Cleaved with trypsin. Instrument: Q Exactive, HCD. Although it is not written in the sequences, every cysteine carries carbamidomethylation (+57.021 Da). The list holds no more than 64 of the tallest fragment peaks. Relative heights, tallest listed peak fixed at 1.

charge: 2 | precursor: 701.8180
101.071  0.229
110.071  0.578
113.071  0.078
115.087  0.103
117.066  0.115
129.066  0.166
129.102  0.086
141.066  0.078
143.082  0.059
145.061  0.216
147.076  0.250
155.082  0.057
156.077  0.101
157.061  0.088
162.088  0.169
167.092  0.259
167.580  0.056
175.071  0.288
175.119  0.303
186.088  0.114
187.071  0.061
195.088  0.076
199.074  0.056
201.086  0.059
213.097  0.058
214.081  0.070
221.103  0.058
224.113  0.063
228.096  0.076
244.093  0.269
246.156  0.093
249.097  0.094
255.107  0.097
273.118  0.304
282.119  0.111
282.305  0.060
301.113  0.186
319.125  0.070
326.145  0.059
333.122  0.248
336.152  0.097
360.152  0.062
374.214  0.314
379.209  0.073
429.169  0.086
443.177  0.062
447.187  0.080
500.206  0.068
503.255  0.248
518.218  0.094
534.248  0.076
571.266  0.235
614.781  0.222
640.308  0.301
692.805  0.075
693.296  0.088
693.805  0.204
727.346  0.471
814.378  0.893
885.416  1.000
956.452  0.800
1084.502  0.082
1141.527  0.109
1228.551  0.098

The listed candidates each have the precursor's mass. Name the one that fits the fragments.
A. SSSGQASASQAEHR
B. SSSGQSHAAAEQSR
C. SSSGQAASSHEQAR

Answer C: SSSGQAASSHEQAR.

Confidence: 0.99
What each peak is: [(885.416, "y8"), (814.378, "y7"), (956.452, "y9"), (110.071, "imm(H)"), (727.346, "y6"), (374.214, "y3"), (273.118, "int SGQ"), (175.119, "y1"), (640.308, "y5"), (175.071, "b2"), (244.093, "b3-H2O"), (147.076, "a2"), (503.255, "y4"), (571.266, "y11++"), (101.071, "imm(Q)"), (614.781, "y12++"), (145.061, "int SG"), (301.113, "b4-H2O"), (117.066, "int SG-CO"), (186.088, "int GQ"), (1141.527, "y11"), (115.087, "int AA-CO"), (1228.551, "y12"), (255.107, "int SGQ-H2O"), (518.218, "b6"), (246.156, "y2"), (157.061, "b2-H2O"), (693.296, "parent-NH3++"), (429.169, "b5-H2O"), (1084.502, "y10"), (447.187, "b5"), (534.248, "y10-NH3++"), (692.805, "parent-H2O++"), (319.125, "b4"), (500.206, "b6-H2O"), (360.152, "int SSGQ"), (143.082, "int AA")]